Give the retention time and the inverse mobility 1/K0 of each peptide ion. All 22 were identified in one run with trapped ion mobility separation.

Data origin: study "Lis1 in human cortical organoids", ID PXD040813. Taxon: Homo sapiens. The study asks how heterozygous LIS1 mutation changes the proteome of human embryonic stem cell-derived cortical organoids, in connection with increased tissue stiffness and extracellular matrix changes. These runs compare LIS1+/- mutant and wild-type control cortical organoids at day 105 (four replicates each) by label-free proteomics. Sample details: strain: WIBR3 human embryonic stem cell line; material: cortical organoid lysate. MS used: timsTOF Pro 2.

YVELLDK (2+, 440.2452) RT 32.5 min; 1/K0 = 0.760
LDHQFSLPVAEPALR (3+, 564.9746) RT 56.3 min; 1/K0 = 0.815
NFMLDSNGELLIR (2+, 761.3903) RT 65.8 min; 1/K0 = 0.993
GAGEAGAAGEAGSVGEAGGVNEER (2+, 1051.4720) RT 26.0 min; 1/K0 = 1.094
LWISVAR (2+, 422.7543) RT 44.9 min; 1/K0 = 0.766
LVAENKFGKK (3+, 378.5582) RT 6.7 min; 1/K0 = 0.672
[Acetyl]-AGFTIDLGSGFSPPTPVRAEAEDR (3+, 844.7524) RT 90.8 min; 1/K0 = 0.888
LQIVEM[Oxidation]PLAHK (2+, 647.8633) RT 32.5 min; 1/K0 = 0.933
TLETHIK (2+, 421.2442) RT 7.2 min; 1/K0 = 0.773
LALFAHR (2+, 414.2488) RT 23.9 min; 1/K0 = 0.763
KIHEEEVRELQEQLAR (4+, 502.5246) RT 52.1 min; 1/K0 = 0.793
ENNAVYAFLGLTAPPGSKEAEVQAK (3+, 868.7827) RT 66.0 min; 1/K0 = 0.967
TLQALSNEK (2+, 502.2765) RT 14.9 min; 1/K0 = 0.827
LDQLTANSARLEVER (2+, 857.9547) RT 37.2 min; 1/K0 = 1.104
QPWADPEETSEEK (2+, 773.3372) RT 27.9 min; 1/K0 = 0.968
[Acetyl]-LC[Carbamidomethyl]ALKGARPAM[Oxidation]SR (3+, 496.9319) RT 11.8 min; 1/K0 = 0.791
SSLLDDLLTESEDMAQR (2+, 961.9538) RT 88.9 min; 1/K0 = 1.080
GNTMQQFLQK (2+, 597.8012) RT 35.3 min; 1/K0 = 0.872
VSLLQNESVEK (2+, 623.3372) RT 32.2 min; 1/K0 = 0.907
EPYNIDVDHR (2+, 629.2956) RT 23.5 min; 1/K0 = 0.896
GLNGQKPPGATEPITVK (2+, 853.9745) RT 28.0 min; 1/K0 = 1.056
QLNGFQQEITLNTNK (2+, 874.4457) RT 48.8 min; 1/K0 = 1.047